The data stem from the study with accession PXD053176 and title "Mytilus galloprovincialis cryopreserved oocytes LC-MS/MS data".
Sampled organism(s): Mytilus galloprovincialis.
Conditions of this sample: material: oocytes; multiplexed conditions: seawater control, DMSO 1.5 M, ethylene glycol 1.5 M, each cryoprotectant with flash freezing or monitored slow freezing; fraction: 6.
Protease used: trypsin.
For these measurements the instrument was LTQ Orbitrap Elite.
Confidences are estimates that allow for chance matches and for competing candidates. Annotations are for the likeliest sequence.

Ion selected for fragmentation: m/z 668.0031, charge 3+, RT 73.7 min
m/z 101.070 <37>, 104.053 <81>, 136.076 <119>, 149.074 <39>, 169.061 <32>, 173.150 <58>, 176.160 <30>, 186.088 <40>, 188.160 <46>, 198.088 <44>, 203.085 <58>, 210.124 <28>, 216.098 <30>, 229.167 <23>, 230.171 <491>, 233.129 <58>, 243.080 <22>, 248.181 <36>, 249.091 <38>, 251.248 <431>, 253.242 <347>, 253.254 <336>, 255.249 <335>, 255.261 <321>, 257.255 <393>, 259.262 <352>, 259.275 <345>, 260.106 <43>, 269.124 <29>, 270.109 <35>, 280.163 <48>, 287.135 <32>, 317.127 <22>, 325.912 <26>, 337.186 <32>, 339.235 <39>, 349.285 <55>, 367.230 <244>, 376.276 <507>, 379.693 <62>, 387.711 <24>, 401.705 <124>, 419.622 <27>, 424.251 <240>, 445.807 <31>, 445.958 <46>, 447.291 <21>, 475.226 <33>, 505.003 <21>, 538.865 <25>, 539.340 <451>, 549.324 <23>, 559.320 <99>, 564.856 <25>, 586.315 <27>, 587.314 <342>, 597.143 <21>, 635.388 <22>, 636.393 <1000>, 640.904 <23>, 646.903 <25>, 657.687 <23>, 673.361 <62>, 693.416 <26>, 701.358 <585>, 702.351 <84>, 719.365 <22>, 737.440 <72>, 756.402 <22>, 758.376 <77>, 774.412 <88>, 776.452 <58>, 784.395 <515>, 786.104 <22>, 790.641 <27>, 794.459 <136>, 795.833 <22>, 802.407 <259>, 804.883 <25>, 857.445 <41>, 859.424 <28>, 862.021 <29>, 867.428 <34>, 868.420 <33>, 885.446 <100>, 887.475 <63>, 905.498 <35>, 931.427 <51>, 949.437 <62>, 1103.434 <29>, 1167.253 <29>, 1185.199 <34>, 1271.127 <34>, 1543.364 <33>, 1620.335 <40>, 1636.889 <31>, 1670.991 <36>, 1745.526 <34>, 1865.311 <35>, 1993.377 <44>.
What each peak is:
- y1, 376.276
- y2, 539.340
- y3, 636.393
- y4, 737.440
- y5, 794.459
- b1, 367.230
- b2, 424.251
- b3, 587.314
- b4, 701.358
- b5, 802.407
- b5^2, 401.705
- b6, 949.437
- b6^2, 475.226
- y5-18, 776.452
- y6-17, 905.498
- b5-18, 784.395
- b6-64, 885.446
- b6-18, 931.427
- a1, 339.235
- a3, 559.320
- a4, 673.361
- a5, 774.412
- internal QG, 186.088
- internal NT-18, 198.088
- internal NT, 216.098
- internal TM[+15.9949], 249.091
- internal MQ, 260.106
- internal QGT-18, 269.124
- internal QGT, 287.135
- internal MQG, 317.127
- imm. Q, 101.070
- imm. M, 104.053
- imm. Y, 136.076
- cleaved tag, 230.171
First choice: [+229.1629]-HGYNTM[+15.9949]MQGTPYK[+229.1629]
Certainty: 99%
Modified residues: a TMT 6/10/11-plex tag on the N-terminus, oxidation on M6 and a TMT 6/10/11-plex tag on K13 | Monoisotopic mass: 2000.9854 Da | Precursor mass error: +1.0 ppm | Matched intensity: 56% | Backbone bonds with an ion: 11 of 12 | Residues whose order the peaks leave open: M7-Q8